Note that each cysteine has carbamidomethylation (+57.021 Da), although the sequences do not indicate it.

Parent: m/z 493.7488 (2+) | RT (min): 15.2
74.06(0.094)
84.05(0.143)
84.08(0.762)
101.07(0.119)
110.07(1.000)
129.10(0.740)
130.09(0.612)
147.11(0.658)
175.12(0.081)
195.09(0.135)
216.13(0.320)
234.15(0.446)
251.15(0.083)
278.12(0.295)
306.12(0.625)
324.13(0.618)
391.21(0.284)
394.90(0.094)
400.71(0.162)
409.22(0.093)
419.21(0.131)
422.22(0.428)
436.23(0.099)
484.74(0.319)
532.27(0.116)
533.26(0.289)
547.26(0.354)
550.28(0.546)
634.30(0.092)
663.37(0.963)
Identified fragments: 147.11 y1 +K | 234.15 y2 +S | 422.22 y4 +ST | 550.28 y5 +Q | 663.37 y6 +L | 400.71 y7^2+ +H | 324.13 b3 +EGH | 129.10 y1-H2O | 130.09 y1-NH3 | 216.13 y2-H2O | 532.27 y5-H2O | 533.26 y5-NH3 | 306.12 b3-H2O | 419.21 b4-H2O | 547.26 b5-H2O | 634.30 b6-H2O | 484.74 precursor-H2O^2+ | 195.09 internal GH | 251.15 internal HL | 436.23 internal GHLQ | 74.06 imm. T | 84.05 imm. E-H2O | 84.08 imm. K-NH3 | 101.07 imm. Q | 110.07 imm. H
Top candidate: EGHLQSTSK
Match confidence: 0.99
PTMs: none
Mass error: +0.2 ppm
Cleavages seen: 6 of 8
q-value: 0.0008
From protein: Myosin phosphatase Rho-interacting protein (Mprip, Q5SWZ5)
Protein's organism: Mus musculus
Residues the ladder does not order: E1-G2, S6-T7

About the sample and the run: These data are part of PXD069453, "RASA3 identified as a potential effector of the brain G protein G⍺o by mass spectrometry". Source organism: Mus musculus. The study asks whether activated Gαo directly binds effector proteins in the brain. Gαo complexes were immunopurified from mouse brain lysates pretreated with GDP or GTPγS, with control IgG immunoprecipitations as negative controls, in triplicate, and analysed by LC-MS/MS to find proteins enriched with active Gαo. Recorded for this sample: material: whole brain lysate immunoprecipitate; treatment: control IgG IP; extract: gel plug in-gel tryptic digest. The digest was prepared with trypsin. Run on Q Exactive Plus.